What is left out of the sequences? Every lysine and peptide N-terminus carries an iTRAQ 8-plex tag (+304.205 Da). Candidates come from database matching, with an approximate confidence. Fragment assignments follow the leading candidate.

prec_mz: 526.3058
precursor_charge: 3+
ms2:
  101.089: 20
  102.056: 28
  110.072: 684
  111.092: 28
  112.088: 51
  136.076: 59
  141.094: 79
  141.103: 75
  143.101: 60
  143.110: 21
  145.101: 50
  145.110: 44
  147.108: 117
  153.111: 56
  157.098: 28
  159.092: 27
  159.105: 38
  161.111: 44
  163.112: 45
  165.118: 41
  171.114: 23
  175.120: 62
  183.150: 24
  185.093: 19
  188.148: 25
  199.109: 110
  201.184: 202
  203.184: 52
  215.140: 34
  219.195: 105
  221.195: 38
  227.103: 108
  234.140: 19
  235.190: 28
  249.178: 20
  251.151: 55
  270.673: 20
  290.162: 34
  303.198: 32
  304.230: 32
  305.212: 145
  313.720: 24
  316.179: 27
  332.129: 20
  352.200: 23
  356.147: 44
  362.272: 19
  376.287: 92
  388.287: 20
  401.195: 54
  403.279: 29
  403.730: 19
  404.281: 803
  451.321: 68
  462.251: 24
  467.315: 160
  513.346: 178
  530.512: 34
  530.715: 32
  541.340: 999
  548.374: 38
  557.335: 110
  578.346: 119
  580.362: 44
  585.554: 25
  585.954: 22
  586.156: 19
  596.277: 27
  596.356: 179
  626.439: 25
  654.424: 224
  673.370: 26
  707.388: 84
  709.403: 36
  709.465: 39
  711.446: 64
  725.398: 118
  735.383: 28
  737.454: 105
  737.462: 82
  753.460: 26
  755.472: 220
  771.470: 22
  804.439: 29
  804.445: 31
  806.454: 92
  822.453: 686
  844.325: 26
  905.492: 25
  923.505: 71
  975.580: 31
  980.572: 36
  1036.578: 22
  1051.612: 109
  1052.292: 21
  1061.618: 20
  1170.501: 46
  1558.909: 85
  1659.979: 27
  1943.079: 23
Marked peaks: no assignments
Ranking: none found

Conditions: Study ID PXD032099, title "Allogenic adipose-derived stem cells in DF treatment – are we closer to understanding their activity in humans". Taxon: Homo sapiens. Sample conditions: material: wound scraping; clinical group: neuropathic diabetic foot ulcer. The protease here was trypsin. What were the spectra measured on? Q Exactive. These are deconvoluted peaks, so an ion of higher charge, the precursor included, can appear at its 1+ m/z.